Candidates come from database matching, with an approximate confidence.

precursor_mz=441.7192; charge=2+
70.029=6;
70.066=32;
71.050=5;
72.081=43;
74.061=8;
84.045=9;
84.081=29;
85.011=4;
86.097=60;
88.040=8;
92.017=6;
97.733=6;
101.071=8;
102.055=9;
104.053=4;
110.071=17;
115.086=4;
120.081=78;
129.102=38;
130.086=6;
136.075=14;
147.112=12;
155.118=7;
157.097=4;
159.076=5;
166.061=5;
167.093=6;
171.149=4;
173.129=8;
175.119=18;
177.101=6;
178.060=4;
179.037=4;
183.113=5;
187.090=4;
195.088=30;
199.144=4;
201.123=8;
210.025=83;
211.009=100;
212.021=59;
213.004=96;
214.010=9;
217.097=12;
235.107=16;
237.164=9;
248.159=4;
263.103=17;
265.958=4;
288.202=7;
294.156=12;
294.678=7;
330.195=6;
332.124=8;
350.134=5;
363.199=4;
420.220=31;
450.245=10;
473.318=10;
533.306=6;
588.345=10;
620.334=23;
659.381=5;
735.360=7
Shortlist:
1) FDSIGSTR | almost certain, 99%
Share of listed intensity explained: 27%
Backbone bonds with an ion: 6 of 7
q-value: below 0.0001
Measured neutral mass: 881.424 Da
Peak labels: {"74.06": "imm T", "86.10": "imm L/I", "88.04": "imm D", "120.08": "imm F", "175.12": "y1", "235.11": "a2", "263.10": "b2", "332.12": "b3-H2O", "350.13": "b3", "363.20": "y3", "420.22": "y4", "533.31": "y5", "620.33": "y6", "735.36": "y7"}

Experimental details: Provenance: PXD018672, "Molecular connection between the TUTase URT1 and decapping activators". Species: Arabidopsis thaliana. Digest: trypsin.